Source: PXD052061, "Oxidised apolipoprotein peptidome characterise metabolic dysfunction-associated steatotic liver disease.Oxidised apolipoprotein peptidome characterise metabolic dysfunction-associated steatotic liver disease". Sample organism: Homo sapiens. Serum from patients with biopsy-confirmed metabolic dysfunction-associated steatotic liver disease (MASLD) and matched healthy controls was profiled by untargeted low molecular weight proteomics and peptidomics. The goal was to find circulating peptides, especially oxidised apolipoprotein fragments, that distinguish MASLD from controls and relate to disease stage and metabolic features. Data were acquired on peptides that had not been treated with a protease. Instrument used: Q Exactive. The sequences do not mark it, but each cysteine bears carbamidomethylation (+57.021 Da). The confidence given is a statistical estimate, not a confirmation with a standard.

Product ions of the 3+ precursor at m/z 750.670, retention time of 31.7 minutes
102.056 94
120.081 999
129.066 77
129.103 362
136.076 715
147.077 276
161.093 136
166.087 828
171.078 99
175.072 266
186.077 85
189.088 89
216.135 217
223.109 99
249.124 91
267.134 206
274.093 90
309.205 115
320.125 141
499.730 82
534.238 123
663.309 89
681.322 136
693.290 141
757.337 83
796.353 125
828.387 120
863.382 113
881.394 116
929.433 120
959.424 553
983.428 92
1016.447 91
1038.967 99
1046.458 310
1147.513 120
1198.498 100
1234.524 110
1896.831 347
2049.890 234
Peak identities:
- y1, 166.087
- y2, 267.134
- y7, 796.353
- y8, 959.424
- y9, 1046.458
- y10, 1147.513
- y11, 1234.524
- b2, 175.072
- b6, 681.322
- b7, 828.387
- b8, 929.433
- b17, 1896.831
- y2-18, 249.124
- b3-18, 320.125
- b6-18, 663.309
- b9-18^2+, 499.730
- b18-18^2+, 983.428
- a2, 147.077
- internal-TS-28, 161.093
- internal-TS-18, 171.078
- internal-TS, 189.088
- internal-SK, 216.135
- F immonium, 120.081
- Y immonium, 136.076
Suggested sequence: SSYSKQFTSSTSYNRGDSTF, very high, 99%
Elemental formula: C96H140N26O37
Share of listed intensity explained: 76%
Source protein: Fibrinogen alpha chain (FGA, P02671)
Residues: 577-596
Protein's organism: Homo sapiens
Order not fixed by the main ion series: Y3-Q6, N14-D17